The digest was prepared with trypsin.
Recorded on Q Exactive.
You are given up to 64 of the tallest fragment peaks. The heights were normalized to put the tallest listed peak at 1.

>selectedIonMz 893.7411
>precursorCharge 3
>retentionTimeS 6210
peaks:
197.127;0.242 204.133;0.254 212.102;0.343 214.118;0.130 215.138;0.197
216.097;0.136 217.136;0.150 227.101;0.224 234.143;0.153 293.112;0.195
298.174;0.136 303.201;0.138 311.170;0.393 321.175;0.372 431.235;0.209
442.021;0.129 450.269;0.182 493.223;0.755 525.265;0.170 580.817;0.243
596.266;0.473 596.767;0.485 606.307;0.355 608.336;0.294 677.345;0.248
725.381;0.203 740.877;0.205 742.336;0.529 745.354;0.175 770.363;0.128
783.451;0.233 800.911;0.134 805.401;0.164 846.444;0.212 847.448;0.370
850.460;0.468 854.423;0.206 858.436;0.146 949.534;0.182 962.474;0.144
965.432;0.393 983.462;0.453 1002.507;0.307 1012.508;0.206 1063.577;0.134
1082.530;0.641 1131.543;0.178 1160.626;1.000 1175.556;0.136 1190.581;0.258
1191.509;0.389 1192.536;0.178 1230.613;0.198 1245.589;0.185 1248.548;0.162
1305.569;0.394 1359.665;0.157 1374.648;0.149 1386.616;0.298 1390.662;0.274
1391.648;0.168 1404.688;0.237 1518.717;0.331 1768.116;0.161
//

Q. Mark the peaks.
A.
| m/z | ion |
|---|---|
| 212.102 | GGP internal |
| 234.143 | y2 |
| 321.175 | y3 |
| 493.223 | y5 |
| 596.266 | y11^2 |
| 596.767 | y11^2+i |
| 606.307 | y6 |
| 677.345 | y7 |
| 725.381 | b7 |
| 805.401 | y8 |
| 854.423 | b8 |
| 965.432 | y9 |
| 983.462 | b9 |
| 1082.530 | b10 |
| 1245.589 | b11 |
| 1248.548 | y12 |
| 1305.569 | y13 |
| 1374.648 | b12 |

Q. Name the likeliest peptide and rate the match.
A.
#1 DGPVEKVEEVYEGGPEC(+57.02)QALGDSSK: 99%